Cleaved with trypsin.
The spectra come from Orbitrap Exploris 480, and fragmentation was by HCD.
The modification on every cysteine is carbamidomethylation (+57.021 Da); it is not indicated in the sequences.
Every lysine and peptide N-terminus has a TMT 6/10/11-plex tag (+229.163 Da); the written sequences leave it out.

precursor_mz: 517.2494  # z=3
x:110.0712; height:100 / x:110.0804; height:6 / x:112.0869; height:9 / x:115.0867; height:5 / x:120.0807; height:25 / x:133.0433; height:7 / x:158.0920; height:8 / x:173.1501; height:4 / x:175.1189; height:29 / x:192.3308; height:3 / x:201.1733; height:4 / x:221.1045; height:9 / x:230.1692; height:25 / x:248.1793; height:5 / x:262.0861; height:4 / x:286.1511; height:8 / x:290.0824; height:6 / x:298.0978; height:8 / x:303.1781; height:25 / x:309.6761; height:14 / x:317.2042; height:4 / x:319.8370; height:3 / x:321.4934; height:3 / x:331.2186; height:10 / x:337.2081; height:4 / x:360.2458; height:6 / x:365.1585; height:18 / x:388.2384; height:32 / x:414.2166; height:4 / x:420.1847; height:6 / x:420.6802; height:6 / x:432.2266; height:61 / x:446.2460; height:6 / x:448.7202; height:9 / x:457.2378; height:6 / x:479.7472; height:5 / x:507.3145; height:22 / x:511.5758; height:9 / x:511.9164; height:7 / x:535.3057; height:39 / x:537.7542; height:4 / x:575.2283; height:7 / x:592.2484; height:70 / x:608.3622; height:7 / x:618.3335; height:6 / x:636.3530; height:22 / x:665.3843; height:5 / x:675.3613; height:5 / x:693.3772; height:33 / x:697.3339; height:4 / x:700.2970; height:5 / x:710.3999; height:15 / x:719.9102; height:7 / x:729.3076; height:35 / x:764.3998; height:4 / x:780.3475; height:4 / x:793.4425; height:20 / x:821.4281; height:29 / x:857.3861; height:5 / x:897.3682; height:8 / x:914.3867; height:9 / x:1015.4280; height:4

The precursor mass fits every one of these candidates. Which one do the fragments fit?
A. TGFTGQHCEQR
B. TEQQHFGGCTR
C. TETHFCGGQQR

A - TGFTGQHCEQR. Per candidate, the matched b and y ions number 15 for A, 2 for B and 3 for C.

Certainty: 99%
Marked peaks: 110.0712: Imm-H, 112.0869: Imm-R-NH3, 120.0807: Imm-F, 133.0433: Imm-C(cam), 158.0920: y1-NH3+, 175.1189: y1+, 230.1692: intact tag, 262.0861: int. CE-CO, 286.1511: y2-NH3+, 290.0824: int. CE, 298.0978: int. HC, 303.1781: y2+, 331.2186: b1+, 360.2458: a2+, 365.1585: y5++, 388.2384: b2+, 414.2166: y3-H2O+, 420.1847: y6-H2O++, 420.6802: y6-NH3++, 432.2266: y3+, 479.7472: b7++, 507.3145: a3+, 511.5758: precursor-NH3+++, 535.3057: b3+, 575.2283: y4-NH3+, 592.2484: y4+, 608.3622: a4+, 618.3335: b4-H2O+, 636.3530: b4+, 665.3843: a5+, 675.3613: b5-H2O+, 693.3772: b5+, 729.3076: y5+, 793.4425: a6+, 821.4281: b6+, 897.3682: y7-NH3+, 914.3867: y7+, 1015.4280: y8+